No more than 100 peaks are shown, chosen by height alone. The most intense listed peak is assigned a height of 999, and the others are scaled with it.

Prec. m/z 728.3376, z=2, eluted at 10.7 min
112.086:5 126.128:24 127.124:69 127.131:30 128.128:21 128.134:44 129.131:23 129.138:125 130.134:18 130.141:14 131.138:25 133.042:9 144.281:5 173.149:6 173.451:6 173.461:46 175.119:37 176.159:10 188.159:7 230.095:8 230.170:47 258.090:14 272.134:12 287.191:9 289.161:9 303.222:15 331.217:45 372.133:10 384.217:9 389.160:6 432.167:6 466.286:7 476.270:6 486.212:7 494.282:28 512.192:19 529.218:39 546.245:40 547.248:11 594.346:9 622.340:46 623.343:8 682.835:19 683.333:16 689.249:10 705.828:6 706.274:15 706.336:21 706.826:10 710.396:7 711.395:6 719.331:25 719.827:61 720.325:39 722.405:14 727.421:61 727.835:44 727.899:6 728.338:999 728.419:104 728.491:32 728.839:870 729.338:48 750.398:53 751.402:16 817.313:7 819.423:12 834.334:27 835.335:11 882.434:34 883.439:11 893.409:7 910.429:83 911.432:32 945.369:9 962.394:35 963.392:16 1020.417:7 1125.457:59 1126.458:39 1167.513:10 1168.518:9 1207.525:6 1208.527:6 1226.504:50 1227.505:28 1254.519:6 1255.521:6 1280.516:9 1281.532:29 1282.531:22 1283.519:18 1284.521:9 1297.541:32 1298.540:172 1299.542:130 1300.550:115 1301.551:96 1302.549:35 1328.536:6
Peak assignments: y1 +R (175.119), y2 +N (289.161), y4 +PC[Carbamidomethyl] (546.245), y5 +C[Carbamidomethyl] (706.274), y6 +Q (834.334), y7 +Q (962.394), y8 +Y (1125.457), b1 +[TMT6plex]-T (331.217), b2 +Y (494.282), b3 +Q (622.340), b4 +Q (750.398), b5 +C[Carbamidomethyl] (910.429), b7 +PC[Carbamidomethyl] (1167.513), y2-NH3 (272.134), y3-NH3 (432.167), y4-NH3 (529.218), y5-NH3 (689.249), y6-NH3 (817.313), y7-NH3 (945.369), b2-H2O (476.270), b5-NH3 (893.409), a1 (303.222), a2 (466.286), a3 (594.346), a4 (722.405), a5 (882.434), prec-H2O(2+) (719.331), prec-NH3(2+) (719.827), prec(2+) (728.338), internal C[Carbamidomethyl]P-CO (230.095), internal C[Carbamidomethyl]P (258.090), internal PC[Carbamidomethyl]N (372.133), R-NH3 immonium (112.086), C(cam) immonium (133.042), cleaved tag (230.170), reporter (126.128), reporter (127.124), reporter (127.131), reporter (128.128), reporter (128.134), reporter (129.131), reporter (129.138), reporter (130.134), reporter (130.141), reporter (131.138), y4 isotope (547.248), b3 isotope (623.343), prec-NH3(2+) isotope (720.325), prec(2+) isotope (728.839), prec(2+) 2nd isotope (729.338), b4 isotope (751.402), y6 isotope (835.335), a5 isotope (883.439), b5 isotope (911.432), y7 isotope (963.392), y8 isotope (1126.458), b7 isotope (1168.518)
Putative peptide: [TMT6plex]-TYQQC[Carbamidomethyl]PC[Carbamidomethyl]NR, 99%
Mods: a TMT 6/10/11-plex tag on the N-terminus, carbamidomethylation on C5 and carbamidomethylation on C7; Elemental formula: C56[13C]4H95N18[15N]O19S2; Calculated monoisotopic mass: 1454.6598 Da; Precursor error: +0.6 ppm; Explained intensity: 73%; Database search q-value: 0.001; Termini: one end was not made by the enzyme; Order not shown by the fragments: P6-C7

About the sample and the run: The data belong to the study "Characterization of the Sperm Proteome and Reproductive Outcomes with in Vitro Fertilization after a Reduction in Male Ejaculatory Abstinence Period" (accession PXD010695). Origin (species): Homo sapiens. Digestion protease: trypsin. Fragmentation: HCD; instrument: Orbitrap Fusion.